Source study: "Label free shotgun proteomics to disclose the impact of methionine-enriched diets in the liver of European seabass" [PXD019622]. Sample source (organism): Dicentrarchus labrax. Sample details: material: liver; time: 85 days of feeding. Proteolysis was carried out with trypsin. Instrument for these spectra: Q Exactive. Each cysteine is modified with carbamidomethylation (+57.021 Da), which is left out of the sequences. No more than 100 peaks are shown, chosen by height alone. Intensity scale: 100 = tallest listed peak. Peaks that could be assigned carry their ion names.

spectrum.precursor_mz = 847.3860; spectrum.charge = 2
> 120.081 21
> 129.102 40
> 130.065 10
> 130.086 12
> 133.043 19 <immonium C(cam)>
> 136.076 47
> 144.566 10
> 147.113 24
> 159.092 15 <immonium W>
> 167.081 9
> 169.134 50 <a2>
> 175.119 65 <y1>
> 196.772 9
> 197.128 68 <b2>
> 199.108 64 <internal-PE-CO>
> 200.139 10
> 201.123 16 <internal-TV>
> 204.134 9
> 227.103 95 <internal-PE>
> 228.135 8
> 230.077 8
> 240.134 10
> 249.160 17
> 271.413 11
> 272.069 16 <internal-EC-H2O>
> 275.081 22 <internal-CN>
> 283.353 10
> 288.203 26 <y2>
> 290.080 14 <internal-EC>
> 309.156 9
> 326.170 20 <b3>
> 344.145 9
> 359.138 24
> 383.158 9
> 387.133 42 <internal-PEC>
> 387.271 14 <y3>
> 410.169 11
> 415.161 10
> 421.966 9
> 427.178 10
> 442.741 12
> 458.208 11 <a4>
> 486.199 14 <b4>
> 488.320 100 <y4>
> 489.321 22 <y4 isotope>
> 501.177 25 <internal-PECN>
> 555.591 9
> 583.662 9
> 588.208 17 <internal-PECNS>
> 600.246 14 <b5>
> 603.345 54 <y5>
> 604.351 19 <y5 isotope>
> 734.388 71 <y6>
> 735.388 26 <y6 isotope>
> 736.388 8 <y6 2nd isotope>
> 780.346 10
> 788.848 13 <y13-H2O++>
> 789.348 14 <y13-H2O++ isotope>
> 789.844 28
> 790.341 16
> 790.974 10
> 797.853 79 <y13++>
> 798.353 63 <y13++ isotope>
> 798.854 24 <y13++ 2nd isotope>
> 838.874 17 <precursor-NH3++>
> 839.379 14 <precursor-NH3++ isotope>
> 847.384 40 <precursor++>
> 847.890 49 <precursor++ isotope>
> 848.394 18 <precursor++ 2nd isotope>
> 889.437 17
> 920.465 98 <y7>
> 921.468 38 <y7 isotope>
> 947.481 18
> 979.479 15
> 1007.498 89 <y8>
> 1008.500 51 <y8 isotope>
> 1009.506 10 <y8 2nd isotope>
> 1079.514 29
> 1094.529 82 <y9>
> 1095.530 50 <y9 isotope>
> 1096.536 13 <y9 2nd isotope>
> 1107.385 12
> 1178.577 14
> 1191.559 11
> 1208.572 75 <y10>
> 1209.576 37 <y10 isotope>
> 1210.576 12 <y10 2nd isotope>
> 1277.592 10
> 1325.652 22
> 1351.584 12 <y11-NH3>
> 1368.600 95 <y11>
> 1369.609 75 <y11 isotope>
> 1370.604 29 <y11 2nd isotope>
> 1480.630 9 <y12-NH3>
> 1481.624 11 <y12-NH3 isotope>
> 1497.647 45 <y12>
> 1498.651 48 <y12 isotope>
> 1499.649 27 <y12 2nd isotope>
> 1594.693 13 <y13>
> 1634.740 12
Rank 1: VPECNSSWMDTVIR [almost certain, 99%]
Calculated mass: 1692.7600 Da
Mass error: -1.5 ppm
Explained intensity: 78%
Bonds covered: 13 of 13
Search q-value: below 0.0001
Protein match: Acetyltransferase component of pyruvate dehydrogenase complex (dlat, A0A8P4KE63)
Precursor neutral mass: 1692.757 Da
Order taken from the database: none